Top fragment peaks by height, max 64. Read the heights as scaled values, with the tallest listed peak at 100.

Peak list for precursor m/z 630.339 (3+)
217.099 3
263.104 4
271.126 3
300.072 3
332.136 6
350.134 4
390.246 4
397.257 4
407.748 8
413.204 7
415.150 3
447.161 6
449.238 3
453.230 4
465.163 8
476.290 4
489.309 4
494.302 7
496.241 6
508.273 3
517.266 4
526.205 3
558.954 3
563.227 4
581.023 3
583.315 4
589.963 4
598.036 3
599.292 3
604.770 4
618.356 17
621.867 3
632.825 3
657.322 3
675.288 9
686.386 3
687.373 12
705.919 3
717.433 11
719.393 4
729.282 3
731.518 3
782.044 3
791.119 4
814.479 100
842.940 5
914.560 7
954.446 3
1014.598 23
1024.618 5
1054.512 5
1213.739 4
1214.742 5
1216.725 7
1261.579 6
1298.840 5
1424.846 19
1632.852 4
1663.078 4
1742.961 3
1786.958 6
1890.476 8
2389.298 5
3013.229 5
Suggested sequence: FDSDPITVTVPVEVSRK (99%)
Modifications: none
Monoisotopic mass: 1887.9942 Da
Share of listed intensity explained: 50%
Bond coverage: 10 of 16
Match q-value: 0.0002
Source protein: Clusterin (CLU, P10909)
Position in protein: 410-426
Protein's organism: Homo sapiens
Neutral mass: 1887.995 Da
Specificity: one end was not made by the enzyme
Fragment annotation:
m/z 263.104: b2
m/z 350.134: b3
m/z 390.246: y3
m/z 407.748: y7^2+
m/z 413.204: int SDPI
m/z 465.163: b4
m/z 489.309: y4
m/z 618.356: y5
m/z 675.288: b6
m/z 717.433: y6
m/z 814.479: y7
m/z 1014.598: y9
m/z 1424.846: y13

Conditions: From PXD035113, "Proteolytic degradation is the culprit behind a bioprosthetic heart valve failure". The sample comes from Homo sapiens. The study asks which factors drive structural valve deterioration of bioprosthetic heart valves fixed with ethylene glycol diglycidyl ether (EGDE) instead of glutaraldehyde. Proteomes of EGDE-treated bioprosthetic valves explanted because of structural valve deterioration were compared with native aortic valves excised for calcific aortic valve disease. Protein digestion was performed with trypsin. Instrument of acquisition: maXis.